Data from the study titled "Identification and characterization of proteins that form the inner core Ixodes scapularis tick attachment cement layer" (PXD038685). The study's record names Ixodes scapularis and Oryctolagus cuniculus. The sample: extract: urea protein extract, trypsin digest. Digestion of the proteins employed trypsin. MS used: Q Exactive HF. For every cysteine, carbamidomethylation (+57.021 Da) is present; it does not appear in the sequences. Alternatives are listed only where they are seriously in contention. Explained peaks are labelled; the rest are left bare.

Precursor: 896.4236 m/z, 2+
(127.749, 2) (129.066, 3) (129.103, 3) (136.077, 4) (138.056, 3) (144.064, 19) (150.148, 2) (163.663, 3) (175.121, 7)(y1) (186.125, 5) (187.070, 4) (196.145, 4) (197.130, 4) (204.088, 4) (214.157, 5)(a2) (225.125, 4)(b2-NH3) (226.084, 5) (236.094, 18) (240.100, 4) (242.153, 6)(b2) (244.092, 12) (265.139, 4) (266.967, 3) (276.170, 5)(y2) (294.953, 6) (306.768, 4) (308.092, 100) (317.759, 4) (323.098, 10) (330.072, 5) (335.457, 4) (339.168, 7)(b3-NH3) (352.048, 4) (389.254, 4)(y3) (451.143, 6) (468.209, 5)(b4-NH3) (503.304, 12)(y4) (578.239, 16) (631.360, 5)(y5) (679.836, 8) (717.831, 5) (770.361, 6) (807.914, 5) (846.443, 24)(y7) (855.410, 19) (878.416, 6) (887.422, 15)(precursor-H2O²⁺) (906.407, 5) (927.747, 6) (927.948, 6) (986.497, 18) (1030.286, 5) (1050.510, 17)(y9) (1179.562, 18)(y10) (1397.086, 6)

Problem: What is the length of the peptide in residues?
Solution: Residues: 15.

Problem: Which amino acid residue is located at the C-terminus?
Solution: That is arginine (R).

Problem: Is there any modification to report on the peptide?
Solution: Yes, the peptide bears oxidation on M8.

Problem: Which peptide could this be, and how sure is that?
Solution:
1. QLNEQEGM(ox)SQQNLTR | 0.99